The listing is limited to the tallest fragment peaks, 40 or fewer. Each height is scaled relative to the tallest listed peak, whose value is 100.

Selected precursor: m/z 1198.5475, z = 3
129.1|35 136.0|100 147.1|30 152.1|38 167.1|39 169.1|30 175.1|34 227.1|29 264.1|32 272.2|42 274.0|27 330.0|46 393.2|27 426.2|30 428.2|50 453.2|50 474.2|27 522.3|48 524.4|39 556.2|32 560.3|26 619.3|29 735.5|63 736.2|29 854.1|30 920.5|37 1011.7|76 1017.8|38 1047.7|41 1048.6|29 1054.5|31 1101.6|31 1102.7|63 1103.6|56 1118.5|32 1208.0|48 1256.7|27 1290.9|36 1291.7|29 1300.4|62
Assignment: unknown

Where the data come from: Material from Mus musculus was analysed. Mass spectrometer: Orbitrap Fusion Lumos. Fragment m/z values are accurate only to about 0.5.